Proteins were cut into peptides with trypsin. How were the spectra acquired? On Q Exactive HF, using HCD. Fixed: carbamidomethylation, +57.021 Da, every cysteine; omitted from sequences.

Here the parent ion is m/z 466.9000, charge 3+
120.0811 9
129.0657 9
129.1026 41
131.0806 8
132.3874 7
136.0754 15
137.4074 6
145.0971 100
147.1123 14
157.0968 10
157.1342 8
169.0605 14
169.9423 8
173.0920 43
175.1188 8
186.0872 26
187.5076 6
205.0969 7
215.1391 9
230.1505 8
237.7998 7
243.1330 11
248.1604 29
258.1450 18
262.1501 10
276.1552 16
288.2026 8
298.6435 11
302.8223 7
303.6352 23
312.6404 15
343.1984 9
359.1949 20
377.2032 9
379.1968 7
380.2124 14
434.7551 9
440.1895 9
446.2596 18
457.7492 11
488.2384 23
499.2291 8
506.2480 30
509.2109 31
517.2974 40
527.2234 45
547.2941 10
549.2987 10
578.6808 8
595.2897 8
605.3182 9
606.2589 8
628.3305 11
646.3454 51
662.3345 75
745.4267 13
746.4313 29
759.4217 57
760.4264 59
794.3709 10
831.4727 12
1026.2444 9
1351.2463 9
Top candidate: SASHGSPLGVEETK (very high, 99%)
Mods: none; Formula: C58H95N17O23; Calculated mass: 1397.6787 Da; Error: -0.4 ppm; Intensity explained: 35%; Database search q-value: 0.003; Order not shown by the fragments: S1-G5
Interpreted peaks:
147.1123 → y1
248.1604 → y2
377.2032 → y3
506.2480 → y4
605.3182 → y5
662.3345 → y6
440.1895 → b5
527.2234 → b6
312.6404 → b7(2+)
794.3709 → b9
129.1026 → y1-H2O
230.1505 → y2-H2O
359.1949 → y3-H2O
488.2384 → y4-H2O
509.2109 → b6-H2O
606.2589 → b7-H2O
303.6352 → b7-H2O(2+)
131.0806 → a2
499.2291 → a6